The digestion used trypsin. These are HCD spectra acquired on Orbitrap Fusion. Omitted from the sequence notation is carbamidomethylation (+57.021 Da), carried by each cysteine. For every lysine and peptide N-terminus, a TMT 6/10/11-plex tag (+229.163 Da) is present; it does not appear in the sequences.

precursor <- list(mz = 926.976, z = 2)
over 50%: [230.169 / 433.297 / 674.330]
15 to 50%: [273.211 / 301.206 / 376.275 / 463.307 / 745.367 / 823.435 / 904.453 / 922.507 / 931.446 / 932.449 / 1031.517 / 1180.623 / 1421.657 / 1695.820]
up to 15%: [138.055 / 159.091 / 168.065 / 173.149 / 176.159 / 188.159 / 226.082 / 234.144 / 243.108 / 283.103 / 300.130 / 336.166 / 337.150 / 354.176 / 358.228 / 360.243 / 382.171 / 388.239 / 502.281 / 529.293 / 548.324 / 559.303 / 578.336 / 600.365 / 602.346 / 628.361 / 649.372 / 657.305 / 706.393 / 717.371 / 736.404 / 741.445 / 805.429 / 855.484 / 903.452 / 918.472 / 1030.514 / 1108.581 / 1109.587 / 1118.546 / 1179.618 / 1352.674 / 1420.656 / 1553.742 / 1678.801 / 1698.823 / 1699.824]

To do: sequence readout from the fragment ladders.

The neutral mass of the precursor (m/z 926.976, 2+) is 1851.937 Da.

The y ladder begins at 19.018 (water plus a proton) and is read from the C-terminus:
y1 376.275: +357.257 = K(+229.16)
y2 433.297: +57.022 = G
y3 548.324: +115.027 = D
y4 649.372: +101.048 = T
y5 736.404: +87.032 = S
y6 823.435: +87.031 = S
y7 922.507: +99.072 = V
y8 1108.581: +186.074 = W
y9 1179.618: +71.037 = A
Mass difference, last y ion to MH+: 673.33 = a gap (residues unknown)

Reading from the N-terminal end, the b series starts at a proton (1.007):
b1 301.206: +300.199 = A with the terminal +229.16
b2 388.239: +87.033 = S
b3 502.281: +114.042 = N
b4 559.303: +57.022 = G
b5 674.330: +115.027 = D
b6 745.367: +71.037 = A
b7 931.446: +186.079 = W
b8 1030.514: +99.068 = V
b 1420.656: +390.142 = a gap (residues unknown)
From: last b ion; to: whole peptide (MH+ - H2O); difference: 414.28 = a gap (could be G + K(+229.16), in either order)

Peptide: ASNGDAWVSSTDGK | calculated mass: 1851.937 Da.

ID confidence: 99%
Peak labels: 376.275 is y1, 433.297 is y2, 548.324 is y3, 649.372 is y4, 736.404 is y5, 823.435 is y6, 922.507 is y7, 1108.581 is y8, 1179.618 is y9, 301.206 is b1, 388.239 is b2, 502.281 is b3, 559.303 is b4, 674.330 is b5, 745.367 is b6, 931.446 is b7, 1030.514 is b8, 1420.656 is b12, 805.429 is y6-H2O, 657.305 is b5-NH3, 273.211 is a1, 360.243 is a2, 717.371 is a6, 903.452 is a7, 159.091 is immonium W, 230.169 is whole tag, 904.453 is a7 isotope, 932.449 is b7 isotope